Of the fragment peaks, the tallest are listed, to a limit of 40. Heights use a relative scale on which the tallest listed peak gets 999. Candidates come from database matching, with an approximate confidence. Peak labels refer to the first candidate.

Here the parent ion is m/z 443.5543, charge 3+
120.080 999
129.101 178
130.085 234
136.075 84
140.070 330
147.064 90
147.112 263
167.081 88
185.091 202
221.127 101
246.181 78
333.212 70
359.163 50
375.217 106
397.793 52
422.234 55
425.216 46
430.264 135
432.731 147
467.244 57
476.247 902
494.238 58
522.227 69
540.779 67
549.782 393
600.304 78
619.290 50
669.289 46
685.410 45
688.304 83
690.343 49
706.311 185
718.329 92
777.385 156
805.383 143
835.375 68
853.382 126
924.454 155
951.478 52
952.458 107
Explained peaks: {"120.080": "F immonium", "129.101": "y1-H2O", "130.085": "y1-NH3", "136.075": "Y immonium", "147.112": "y1", "167.081": "PS-H2O internal", "185.091": "PS internal", "246.181": "y2", "333.212": "y3", "359.163": "SDR internal", "375.217": "y6(2+)", "430.264": "y4", "432.731": "y7(2+)", "467.244": "y8-H2O(2+)", "476.247": "y8(2+)", "522.227": "SDRY internal", "540.779": "y9-H2O(2+)", "549.782": "y9(2+)", "600.304": "y10(2+)", "951.478": "y8"}
Best hit: ETFSDRYPSVK [confident]
Mods: none
Share of listed intensity explained: 68%
Neutral mass: 1327.641 Da
Cleavage: one end was not made by the enzyme

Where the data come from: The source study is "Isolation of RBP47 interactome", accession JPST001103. The sample derives from Arabidopsis thaliana. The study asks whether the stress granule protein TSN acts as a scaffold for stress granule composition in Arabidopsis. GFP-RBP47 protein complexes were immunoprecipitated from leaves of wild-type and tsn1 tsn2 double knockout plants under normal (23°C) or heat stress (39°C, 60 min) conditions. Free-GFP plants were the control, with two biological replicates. The sample: material: leaf; extract: anti-GFP immunoprecipitate, on-bead tryptic digest. The proteins were cleaved with trypsin. Instrument: LTQ Orbitrap.